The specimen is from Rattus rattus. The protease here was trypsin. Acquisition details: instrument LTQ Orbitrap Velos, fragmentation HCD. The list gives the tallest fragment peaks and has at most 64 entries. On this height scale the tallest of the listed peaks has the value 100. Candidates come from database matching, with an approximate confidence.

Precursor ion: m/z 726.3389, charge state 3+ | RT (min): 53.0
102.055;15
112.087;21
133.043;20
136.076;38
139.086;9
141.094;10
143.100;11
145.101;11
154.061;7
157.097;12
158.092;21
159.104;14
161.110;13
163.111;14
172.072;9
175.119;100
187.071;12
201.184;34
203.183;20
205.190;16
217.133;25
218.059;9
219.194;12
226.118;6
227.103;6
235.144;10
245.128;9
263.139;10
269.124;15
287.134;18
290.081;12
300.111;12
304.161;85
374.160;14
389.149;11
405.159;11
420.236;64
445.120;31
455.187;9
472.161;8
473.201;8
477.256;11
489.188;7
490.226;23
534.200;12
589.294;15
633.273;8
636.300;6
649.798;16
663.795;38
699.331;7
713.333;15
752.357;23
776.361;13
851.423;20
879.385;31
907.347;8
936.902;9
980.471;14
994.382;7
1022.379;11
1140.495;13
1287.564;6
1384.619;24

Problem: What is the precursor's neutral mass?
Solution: 2175.995 Da, calculated as (m/z − 1.00728) × 3.

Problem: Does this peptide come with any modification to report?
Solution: Yes, as follows: an iTRAQ 8-plex tag on the N-terminus, deamidation on N1, carbamidomethylation on C3 and carbamidomethylation on C7.

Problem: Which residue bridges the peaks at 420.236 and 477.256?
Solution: The two peaks differ by 57.020; this matches glycine (G), residue mass 57.021.

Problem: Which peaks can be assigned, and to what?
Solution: 175.119 -> y1; 304.161 -> y2; 490.226 -> y4; 589.294 -> y5; 752.357 -> y6; 851.423 -> y7; 980.471 -> y8; 1140.495 -> y9; 1287.564 -> y10; 1384.619 -> y11; 879.385 -> y14^2+; 420.236 -> b1; 477.256 -> b2; 663.795 -> b8^2+; 713.333 -> b9^2+; 158.092 -> y1-17; 287.134 -> y2-17; 473.201 -> y4-17; 776.361 -> b4-17; 157.097 -> internal-VG; 187.071 -> internal-GE; 217.133 -> internal-PF-28; 218.059 -> internal-GC[Carbamidomethyl]; 235.144 -> internal-VY-28; 245.128 -> internal-PF; 263.139 -> internal-VY; 290.081 -> internal-C[Carbamidomethyl]E; 374.160 -> internal-GC[Carbamidomethyl]R; 389.149 -> internal-C[Carbamidomethyl]EV; 405.159 -> internal-PFC[Carbamidomethyl]; 534.200 -> internal-PFC[Carbamidomethyl]E; 633.273 -> internal-PFC[Carbamidomethyl]EV; 102.055 -> Imm-E; 112.087 -> Imm-R-17; 133.043 -> Imm-C(cam); 136.076 -> Imm-Y

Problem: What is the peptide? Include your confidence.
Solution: [iTRAQ8plex]-N[Deamidated]GC[Carbamidomethyl]RPFC[Carbamidomethyl]EVYVGEER, 99%

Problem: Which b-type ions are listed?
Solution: b1, b2, b8 and b9.